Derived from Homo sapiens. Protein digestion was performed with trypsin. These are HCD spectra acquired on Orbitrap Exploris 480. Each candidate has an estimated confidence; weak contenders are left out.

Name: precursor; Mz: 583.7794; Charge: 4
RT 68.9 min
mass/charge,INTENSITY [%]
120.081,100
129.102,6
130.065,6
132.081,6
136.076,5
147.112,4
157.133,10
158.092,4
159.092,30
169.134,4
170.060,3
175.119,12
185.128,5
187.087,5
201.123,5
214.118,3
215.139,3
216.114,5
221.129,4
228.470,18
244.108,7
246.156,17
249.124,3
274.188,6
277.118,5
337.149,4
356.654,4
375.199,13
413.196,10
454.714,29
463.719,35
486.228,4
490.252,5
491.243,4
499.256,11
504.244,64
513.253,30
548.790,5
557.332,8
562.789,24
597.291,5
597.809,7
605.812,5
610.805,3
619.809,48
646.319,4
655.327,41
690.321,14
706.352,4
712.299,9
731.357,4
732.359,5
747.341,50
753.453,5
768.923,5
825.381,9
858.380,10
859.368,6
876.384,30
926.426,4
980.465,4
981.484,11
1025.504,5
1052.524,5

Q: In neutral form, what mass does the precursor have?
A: Computed: 2331.088 Da. Method: (m/z − 1.00728) × 4.

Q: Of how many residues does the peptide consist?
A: A total of 20 residues.

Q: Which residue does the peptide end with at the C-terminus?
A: Arginine, written R.

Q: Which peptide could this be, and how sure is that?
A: {"DTRSDHLTVVNAFEGWEEAR": "near certain"}

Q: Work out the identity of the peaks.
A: y1 (175.12), y2 (246.16), y3 (375.20), y4 (504.24), y5 (690.32), y6 (747.34), y7 (876.38), y17++ (980.47), b6 (712.30), b6++ (356.65), b7 (825.38), b7++ (413.20), b8 (926.43), b8++ (463.72), b9 (1025.50), b9++ (513.25), b10++ (562.79), b11++ (619.81), b12++ (655.33), y1-NH3 (158.09), y4-H2O (486.23), y4-NH3++ (244.11), y5-NH3++ (337.15), y7-H2O (858.38), b8-H2O++ (454.71), b11-H2O++ (610.81), b12-H2O++ (646.32), TV internal (201.12), VN internal (214.12), LT internal (215.14), FE-CO internal (249.12), FE internal (277.12), immonium F (120.08), immonium W (159.09)

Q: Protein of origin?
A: ATP-dependent DNA/RNA helicase DHX36 (DHX36, Q9H2U1), residues 751 to 770.

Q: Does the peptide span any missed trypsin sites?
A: 1 altogether: after R3.

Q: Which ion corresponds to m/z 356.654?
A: The signal at m/z 356.654 corresponds to b6++, namely the first 6 residues (DTRSDH), charge 2+.